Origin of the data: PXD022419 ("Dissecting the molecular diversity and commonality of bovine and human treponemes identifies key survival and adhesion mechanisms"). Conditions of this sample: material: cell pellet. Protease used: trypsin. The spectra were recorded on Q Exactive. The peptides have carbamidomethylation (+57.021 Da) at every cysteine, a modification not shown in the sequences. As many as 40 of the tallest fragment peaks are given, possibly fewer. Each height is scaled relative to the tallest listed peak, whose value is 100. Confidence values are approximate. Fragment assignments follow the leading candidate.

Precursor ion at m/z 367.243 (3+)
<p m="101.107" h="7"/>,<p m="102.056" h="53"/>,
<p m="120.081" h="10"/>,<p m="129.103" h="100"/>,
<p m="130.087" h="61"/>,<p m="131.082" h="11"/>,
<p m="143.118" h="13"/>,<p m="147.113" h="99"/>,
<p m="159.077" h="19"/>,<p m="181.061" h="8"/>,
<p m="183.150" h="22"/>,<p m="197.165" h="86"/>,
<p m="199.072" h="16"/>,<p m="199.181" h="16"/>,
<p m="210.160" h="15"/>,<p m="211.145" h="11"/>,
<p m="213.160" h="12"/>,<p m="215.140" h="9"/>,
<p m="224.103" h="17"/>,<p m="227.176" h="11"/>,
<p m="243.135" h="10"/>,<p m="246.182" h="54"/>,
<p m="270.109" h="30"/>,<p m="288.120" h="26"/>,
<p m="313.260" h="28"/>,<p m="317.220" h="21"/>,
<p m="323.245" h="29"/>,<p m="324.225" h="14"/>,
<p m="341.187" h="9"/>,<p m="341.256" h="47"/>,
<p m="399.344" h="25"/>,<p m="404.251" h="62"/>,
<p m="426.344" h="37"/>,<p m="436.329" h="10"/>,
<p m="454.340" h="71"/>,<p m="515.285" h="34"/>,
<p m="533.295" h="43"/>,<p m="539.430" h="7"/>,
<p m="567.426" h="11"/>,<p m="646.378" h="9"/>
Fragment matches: y1 (147.113), y2 (246.182), y3 (317.220), y4 (404.251), y5 (533.295), y6 (646.378), b3 (341.256), b4 (454.340), b5 (567.426), y1-H2O (129.103), y1-NH3 (130.087), y5-H2O (515.285), b2-H2O (210.160), b2-NH3 (211.145), b3-H2O (323.245), b4-H2O (436.329), a1 (101.107), a3 (313.260), a4 (426.344), a5 (539.430), internal-SA-CO (131.082), internal-SA (159.077), internal-LI-CO (199.181), internal-VL (213.160), internal-LE-CO (215.140), internal-LI (227.176), internal-LE (243.135), internal-ESA-H2O (270.109), internal-ESA (288.120), imm. E (102.056)
Call: KVLILESAVK
P(correct): 0.95
PTMs: none
Formula: C51H94N12O14
Calculated mass: 1098.7012 Da
Backbone bonds with an ion: 7 of 9